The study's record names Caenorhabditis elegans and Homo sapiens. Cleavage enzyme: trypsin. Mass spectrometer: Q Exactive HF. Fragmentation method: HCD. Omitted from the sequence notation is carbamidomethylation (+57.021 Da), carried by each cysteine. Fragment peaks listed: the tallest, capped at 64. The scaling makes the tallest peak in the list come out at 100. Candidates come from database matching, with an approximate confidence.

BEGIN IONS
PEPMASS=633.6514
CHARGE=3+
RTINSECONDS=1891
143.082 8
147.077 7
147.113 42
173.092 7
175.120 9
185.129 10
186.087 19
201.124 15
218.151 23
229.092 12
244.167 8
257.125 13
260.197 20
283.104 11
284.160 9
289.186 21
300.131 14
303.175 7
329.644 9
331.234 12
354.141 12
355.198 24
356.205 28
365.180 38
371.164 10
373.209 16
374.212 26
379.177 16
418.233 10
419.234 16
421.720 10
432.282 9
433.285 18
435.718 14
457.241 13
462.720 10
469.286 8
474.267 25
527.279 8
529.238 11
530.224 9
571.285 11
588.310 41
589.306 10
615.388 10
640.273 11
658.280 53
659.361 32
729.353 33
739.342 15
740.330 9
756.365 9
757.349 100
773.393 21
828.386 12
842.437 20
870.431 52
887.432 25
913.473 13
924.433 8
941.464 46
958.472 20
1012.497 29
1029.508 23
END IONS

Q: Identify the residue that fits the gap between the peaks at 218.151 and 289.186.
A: For a gap of 71.035, the match is alanine (A), with residue mass 71.037.

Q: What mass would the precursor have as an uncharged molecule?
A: Neutral mass: 1897.932 Da; formula: (m/z − 1.00728) × 3.

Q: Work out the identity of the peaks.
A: 147.113 y1 +K; 218.151 y2 +A; 289.186 y3 +A; 474.267 y5 +GQ; 588.310 y6 +N; 773.393 y8 +NA; 887.432 y9 +N; 958.472 y10 +A; 1029.508 y11 +A; 530.224 b4; 658.280 b5 +Q; 329.644 b5 2+; 757.349 b6 +V; 379.177 b6 2+; 870.431 b7 +L; 435.718 b7 2+; 941.464 b8 +A; 1012.497 b9 +A; 201.124 y2-NH3; 457.241 y5-NH3; 571.285 y6-NH3; 756.365 y8-NH3; 640.273 b5-H2O; 739.342 b6-H2O; 740.330 b6-NH3; 924.433 b8-NH3; 462.720 b8-NH3 2+; 729.353 a6; 842.437 a7; 913.473 a8; 143.082 int AA; 185.129 int LA; 186.087 int AN; 229.092 int NN; 257.125 int AAN; 300.131 int ANN; 371.164 int AANN; 529.238 int ERDQ

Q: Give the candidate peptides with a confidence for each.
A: EERDQVLAANNANGQAAK, 99%

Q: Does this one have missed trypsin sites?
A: No cut occurred after R3, so the count is 1.